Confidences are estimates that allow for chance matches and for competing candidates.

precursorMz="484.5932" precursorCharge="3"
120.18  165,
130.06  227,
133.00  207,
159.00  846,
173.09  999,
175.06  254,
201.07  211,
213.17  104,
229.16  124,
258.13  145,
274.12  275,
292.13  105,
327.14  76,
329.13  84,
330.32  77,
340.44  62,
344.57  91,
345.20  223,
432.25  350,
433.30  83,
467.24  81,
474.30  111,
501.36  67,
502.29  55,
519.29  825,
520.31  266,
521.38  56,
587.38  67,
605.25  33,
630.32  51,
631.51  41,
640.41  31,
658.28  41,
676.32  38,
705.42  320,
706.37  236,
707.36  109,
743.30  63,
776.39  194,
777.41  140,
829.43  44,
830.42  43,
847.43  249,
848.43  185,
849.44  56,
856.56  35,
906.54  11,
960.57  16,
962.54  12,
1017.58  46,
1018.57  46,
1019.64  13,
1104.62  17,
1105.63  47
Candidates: {"SIFSGIAAWSSVAR": "confident"}
Modified residues: none
Calculated monoisotopic mass: 1450.7569 Da
Mass error: +0.6 ppm
Bonds covered: 11 of 13
From protein: Metadherin (Mtdh, F6ZSG0)
Protein positions: 105-118
Taxon: Mus musculus
Peak labels:
120.18 Imm-F
159.00 Imm-W
173.09 a2+
175.06 y1+
201.07 b2+
229.16 y2-NH3+
327.14 y3-H2O+
345.20 y3+
432.25 y4+
433.30 y4+ iso1
467.24 b9++
474.30 b5-H2O+
501.36 y5-H2O+
519.29 y5+
520.31 y5+ iso1
587.38 b6-H2O+
605.25 b6+
630.32 b13-H2O++
658.28 b7-H2O+
676.32 b7+
705.42 y6+
776.39 y7+
829.43 y8-H2O+
847.43 y8+
960.57 y9+
1017.58 y10+
1104.62 y11+

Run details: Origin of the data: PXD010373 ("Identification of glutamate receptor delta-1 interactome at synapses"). The origin of the sample is Mus musculus. Sample details: strain: Swiss; material: brain synaptic membrane fraction; time: postnatal day 15; extract: immunoprecipitation, on-bead tryptic digest. Proteolysis was carried out with trypsin. These are HCD spectra acquired on Orbitrap Fusion Lumos. Low-resolution MS/MS; allow 0.5 m/z on fragment masses.